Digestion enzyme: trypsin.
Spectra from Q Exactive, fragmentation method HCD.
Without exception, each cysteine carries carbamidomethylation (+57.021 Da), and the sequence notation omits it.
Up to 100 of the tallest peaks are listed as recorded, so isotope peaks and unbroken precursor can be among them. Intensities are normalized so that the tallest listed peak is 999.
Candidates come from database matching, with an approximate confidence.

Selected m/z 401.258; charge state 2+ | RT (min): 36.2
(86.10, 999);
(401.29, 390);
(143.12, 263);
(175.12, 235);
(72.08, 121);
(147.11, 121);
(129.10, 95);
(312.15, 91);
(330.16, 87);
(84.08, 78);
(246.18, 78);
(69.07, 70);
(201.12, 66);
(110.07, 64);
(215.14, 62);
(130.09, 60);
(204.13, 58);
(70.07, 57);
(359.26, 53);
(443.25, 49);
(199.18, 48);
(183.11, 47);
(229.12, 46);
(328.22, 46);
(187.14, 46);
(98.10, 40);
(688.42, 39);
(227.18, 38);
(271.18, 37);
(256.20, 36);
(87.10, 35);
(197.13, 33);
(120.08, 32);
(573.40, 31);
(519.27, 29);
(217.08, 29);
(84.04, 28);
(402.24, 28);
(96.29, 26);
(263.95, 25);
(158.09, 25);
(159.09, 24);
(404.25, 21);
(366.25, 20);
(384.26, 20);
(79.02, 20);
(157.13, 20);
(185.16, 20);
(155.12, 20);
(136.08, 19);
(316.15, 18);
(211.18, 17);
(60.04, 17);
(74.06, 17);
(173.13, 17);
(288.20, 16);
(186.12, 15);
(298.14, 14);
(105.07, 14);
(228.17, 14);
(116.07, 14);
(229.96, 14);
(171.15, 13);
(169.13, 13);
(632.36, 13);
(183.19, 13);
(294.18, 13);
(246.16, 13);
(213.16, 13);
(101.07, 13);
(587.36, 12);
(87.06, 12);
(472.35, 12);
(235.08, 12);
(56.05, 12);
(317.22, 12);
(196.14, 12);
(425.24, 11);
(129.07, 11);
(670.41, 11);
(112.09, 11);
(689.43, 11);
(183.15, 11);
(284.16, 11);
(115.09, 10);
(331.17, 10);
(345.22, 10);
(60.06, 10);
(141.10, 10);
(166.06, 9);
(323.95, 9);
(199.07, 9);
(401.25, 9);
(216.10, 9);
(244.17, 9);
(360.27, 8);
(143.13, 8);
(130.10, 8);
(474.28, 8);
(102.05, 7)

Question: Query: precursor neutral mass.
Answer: It comes to 800.501 Da, via (m/z − 1.00728) × 2.

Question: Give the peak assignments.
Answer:
  147.11 y1
  246.18 y2
  359.26 y3
  472.35 y4
  573.40 y5
  688.42 y6
  229.12 b2
  330.16 b3
  443.25 b4
  129.10 y1-H2O
  130.09 y1-NH3
  228.17 y2-H2O
  670.41 y6-H2O
  312.15 b3-H2O
  425.24 b4-H2O
  201.12 a2
  185.16 internal LV-CO
  187.14 internal TI-CO
  197.13 internal TI-H2O
  199.07 internal DT-H2O
  199.18 internal IL-CO
  213.16 internal LV
  215.14 internal TI
  217.08 internal DT
  227.18 internal IL
  328.22 internal TIL
  72.08 immonium V
  74.06 immonium T
  84.08 immonium K-NH3
  86.10 immonium L/I
  87.10 immonium L/I iso1
  331.17 b3 iso1
  360.27 y3 iso1
  689.43 y6 iso1

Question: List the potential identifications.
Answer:
  IDTILVK	very high

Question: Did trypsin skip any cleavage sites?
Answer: Count: 0.

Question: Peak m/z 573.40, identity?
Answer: m/z 573.40 = y5; the last 5 residues (TILVK), charge 1+.

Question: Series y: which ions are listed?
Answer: y1, y2, y3, y4, y5 and y6.